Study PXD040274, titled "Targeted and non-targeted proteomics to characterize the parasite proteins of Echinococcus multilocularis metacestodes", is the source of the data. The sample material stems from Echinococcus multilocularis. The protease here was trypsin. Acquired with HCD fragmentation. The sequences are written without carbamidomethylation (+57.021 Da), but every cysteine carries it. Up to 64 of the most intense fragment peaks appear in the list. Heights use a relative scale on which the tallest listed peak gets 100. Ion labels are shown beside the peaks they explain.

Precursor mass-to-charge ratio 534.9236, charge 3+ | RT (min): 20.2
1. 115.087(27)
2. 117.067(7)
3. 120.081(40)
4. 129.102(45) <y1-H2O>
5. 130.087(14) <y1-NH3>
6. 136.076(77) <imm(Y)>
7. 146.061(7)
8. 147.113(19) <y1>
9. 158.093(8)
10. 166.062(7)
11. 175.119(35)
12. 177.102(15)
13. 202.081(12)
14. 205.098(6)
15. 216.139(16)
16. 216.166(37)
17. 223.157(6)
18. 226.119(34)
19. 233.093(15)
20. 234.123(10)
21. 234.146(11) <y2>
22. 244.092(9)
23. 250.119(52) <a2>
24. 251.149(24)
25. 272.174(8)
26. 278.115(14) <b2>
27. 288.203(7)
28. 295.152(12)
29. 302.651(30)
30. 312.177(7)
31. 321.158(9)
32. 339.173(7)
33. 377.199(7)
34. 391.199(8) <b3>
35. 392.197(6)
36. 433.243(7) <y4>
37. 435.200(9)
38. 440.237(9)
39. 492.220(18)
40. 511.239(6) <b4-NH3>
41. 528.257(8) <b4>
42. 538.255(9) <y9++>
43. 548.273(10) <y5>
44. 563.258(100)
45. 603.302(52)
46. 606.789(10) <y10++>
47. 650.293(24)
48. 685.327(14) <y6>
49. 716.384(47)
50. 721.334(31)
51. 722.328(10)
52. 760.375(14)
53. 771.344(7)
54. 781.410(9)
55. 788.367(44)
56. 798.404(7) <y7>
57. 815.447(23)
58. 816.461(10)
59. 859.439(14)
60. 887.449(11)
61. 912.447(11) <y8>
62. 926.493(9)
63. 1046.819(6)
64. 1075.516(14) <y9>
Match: NYLHYNLHDQASK
Posterior probability: 0.90
Close rivals: n/a
PTMs: none
Elemental formula: C71H103N21O22
Calculated mass: 1601.7587 Da
Intensity explained: 28%
Bonds covered: 10 of 12
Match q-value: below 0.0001
Protein match: 26S proteasome regulatory subunit RPN3 (EmuJ_000395500, A0A068Y3Q4)
Residues: 221-233
Precursor neutral mass: 1601.749 Da
Order not fixed by the main ion series: N1-Y2, Q10-A11
Probable second peptide in the scan: RYDGAPQVIYQHR, charge 3, m/z 534.94; its peaks: 175.119 y1; 312.177 y2; 435.200 b3; 440.237 y3; 492.220 b4; 563.258 b5; 603.302 y4; 716.384 y5; 788.367 b7